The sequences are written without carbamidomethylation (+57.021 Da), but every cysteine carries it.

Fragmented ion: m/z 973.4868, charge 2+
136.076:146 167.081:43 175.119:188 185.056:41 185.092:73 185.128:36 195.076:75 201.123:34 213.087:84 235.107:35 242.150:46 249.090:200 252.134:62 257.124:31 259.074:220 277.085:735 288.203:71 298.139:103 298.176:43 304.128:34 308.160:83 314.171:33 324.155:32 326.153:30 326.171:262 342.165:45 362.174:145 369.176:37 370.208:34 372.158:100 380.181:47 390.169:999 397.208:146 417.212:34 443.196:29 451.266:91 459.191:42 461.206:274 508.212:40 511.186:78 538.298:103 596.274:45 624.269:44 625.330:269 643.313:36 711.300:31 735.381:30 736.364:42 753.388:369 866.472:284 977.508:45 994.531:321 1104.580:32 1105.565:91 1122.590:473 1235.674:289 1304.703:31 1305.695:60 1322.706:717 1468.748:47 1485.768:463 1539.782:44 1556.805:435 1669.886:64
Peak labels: 175.12 y1 +R | 288.20 y2 +I | 451.27 y3 +Y | 538.30 y4 +S | 625.33 y5 +S | 753.39 y6 +Q | 866.47 y7 +I | 994.53 y8 +Q | 1122.59 y9 +Q | 1235.67 y10 +L | 1322.71 y11 +S | 1485.77 y12 +Y | 1556.81 y13 +A | 1669.89 y14 +I | 277.09 b2 +M(+15.99)E | 390.17 b3 +I | 461.21 b4 +A | 624.27 b5 +Y | 711.30 b6 +S | 735.38 y6-H2O | 736.36 y6-NH3 | 977.51 y8-NH3 | 1104.58 y9-H2O | 1105.57 y9-NH3 | 1304.70 y11-H2O | 1468.75 y12-NH3 | 1539.78 y13-NH3 | 213.09 b2-CH4SO | 259.07 b2-H2O | 326.17 b3-CH4SO | 372.16 b3-H2O | 397.21 b4-CH4SO | 443.20 b4-H2O | 249.09 a2 | 362.17 a3 | 596.27 a5 | 185.13 internal IA | 201.12 internal SL | 235.11 internal AY | 242.15 internal LQ | 257.12 internal QQ | 314.17 internal EIA | 370.21 internal LQQ | 136.08 Imm-Y
What it could be:
* M(+15.99)EIAYSLQQIQSSYIR, confident
Modified residues: oxidation on M1
Molecular formula: C85H136N22O28S
Matched intensity: 89%
Bonds covered: 14 of 15
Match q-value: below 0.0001
Source protein: Aminotransferase (VSAL_II0078, B6EQ64)
Observed mass: 1944.959 Da

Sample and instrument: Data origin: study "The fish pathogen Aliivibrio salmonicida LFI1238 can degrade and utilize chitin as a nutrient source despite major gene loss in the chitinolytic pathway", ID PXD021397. Organism of origin: Aliivibrio salmonicida LFI1238. Sample conditions: strain: LFI1238; medium: minimal medium with 1% beta-chitin as sole carbon source; time: mid-exponential phase. Digestion: trypsin. Instrument: Q Exactive (fragmentation by HCD).